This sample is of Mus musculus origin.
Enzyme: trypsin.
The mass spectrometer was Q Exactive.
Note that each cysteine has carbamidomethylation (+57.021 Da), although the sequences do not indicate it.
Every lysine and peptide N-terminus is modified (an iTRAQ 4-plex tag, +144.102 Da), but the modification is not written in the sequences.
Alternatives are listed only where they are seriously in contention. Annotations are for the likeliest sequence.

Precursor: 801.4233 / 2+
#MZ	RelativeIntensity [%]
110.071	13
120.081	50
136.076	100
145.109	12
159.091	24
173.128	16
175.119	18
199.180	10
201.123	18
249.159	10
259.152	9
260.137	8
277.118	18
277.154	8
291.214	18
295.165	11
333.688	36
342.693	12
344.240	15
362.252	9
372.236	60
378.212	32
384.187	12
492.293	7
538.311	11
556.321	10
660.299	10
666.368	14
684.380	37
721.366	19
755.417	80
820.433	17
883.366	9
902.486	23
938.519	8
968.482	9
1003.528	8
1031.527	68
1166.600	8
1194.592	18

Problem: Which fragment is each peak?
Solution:
m/z 120.08: F immonium
m/z 136.08: Y immonium
m/z 145.11: intact tag
m/z 259.15: b2
m/z 277.12: FE internal
m/z 277.15: y2-H2O
m/z 295.17: y2
m/z 344.24: a3
m/z 372.24: b3
m/z 384.19: PSQA internal
m/z 538.31: b5-H2O
m/z 556.32: b5
m/z 660.30: PSQAFE internal
m/z 666.37: b6-H2O
m/z 684.38: b6
m/z 755.42: b7
m/z 902.49: b8
m/z 1003.53: a9
m/z 1031.53: b9
m/z 1166.60: a10
m/z 1194.59: b10

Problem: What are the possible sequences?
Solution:
1. GGLPSQAFEYILY, probability 0.99

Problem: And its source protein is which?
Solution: Pro-cathepsin H (Ctsh, P49935), residues 181 to 193.